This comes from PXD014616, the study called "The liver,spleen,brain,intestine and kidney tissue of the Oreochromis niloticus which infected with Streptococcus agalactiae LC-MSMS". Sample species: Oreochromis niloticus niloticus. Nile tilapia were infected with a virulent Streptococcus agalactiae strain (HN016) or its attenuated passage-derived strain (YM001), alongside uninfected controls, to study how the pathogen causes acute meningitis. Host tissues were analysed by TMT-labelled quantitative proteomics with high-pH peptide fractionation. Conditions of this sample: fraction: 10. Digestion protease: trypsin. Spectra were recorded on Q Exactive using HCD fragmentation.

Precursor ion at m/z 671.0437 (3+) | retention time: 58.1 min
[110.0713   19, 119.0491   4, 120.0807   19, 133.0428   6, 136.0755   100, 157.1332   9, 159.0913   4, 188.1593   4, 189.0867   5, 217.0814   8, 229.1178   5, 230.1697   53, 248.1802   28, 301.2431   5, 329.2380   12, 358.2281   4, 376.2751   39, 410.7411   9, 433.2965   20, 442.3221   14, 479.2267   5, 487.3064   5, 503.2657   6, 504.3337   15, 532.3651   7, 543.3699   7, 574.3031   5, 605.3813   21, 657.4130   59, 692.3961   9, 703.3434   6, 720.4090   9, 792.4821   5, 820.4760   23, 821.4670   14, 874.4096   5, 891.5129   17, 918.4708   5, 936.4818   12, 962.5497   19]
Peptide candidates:
- [TMT6plex]-VITNYAAIDTDTQK[TMT6plex] - very high, 99%
Explained intensity: 71%; From protein: Desmoglein-2 (LOC102081358, I3JTH4); Location: 395-408; Species: Oreochromis niloticus; Precursor neutral mass: 2010.109 Da; Residues the ladder does not order: D9-T10
Peak assignments: 136.0755 immonium Y, 189.0867 int(DT-CO), 217.0814 int(DT), 229.1178 int(ID), 230.1697 tag ion, 301.2431 a1, 329.2380 b1, 376.2751 y1, 442.3221 b2, 487.3064 y2-NH3, 504.3337 y2, 543.3699 b3, 605.3813 y3, 657.4130 b4, 720.4090 y4, 792.4821 a5, 820.4760 b5, 891.5129 b6, 918.4708 y6-H2O, 936.4818 y6, 962.5497 b7